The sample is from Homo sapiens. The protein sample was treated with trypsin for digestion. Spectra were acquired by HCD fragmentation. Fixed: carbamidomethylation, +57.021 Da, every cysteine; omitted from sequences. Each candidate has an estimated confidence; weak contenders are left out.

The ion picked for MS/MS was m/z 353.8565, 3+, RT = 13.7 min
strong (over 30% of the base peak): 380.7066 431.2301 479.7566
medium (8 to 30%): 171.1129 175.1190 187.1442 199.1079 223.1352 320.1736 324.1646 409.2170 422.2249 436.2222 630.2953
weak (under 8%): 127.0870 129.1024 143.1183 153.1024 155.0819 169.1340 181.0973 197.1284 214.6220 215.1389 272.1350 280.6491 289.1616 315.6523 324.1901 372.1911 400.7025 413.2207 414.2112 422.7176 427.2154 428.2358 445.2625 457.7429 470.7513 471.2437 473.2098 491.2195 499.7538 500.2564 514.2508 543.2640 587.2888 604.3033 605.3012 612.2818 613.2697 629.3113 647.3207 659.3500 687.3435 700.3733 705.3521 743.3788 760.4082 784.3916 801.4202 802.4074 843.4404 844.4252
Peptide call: TPTISDRNR (high)
Mods: none; Monoisotopic mass: 1058.5469 Da; Error: +0.8 ppm; Matched intensity: 84%; Bond coverage: 8 of 8; Protein match: Steroid 17-alpha-hydroxylase/17,20 lyase (CYP17A1, P05093); Organism: Homo sapiens; Neutral mass: 1058.548 Da; Order taken from the database: none
Annotated peaks: 431.2301 (y7^2); 380.7066 (y6^2); 479.7566 (y8^2); 630.2953 (y5-NH3); 223.1352 (y3^2); 187.1442 (internal-TI-CO); 320.1736 (y8^3); 171.1129 (a2); 324.1646 (y5^2); 422.2249 (y7-H2O^2); 175.1190 (y1); 199.1079 (b2); 470.7513 (y8-H2O^2); 743.3788 (y6-NH3); 289.1616 (y2); 647.3207 (y5); 428.2358 (y3-NH3); 844.4252 (y7-NH3); 422.7176 (y7-NH3^2); 471.2437 (y8-NH3^2); 181.0973 (b2-H2O); 445.2625 (y3); 543.2640 (y4-NH3); 629.3113 (y5-H2O); 215.1389 (internal-TI); 197.1284 (internal-TI-H2O); 272.1350 (y2-NH3); 372.1911 (y6-NH3^2); 315.6523 (y5-NH3^2); 280.6491 (y4^2); 514.2508 (internal-PTISD); 473.2098 (internal-SDRN); 843.4404 (y7-H2O); 214.6220 (y3-NH3^2); 760.4082 (y6)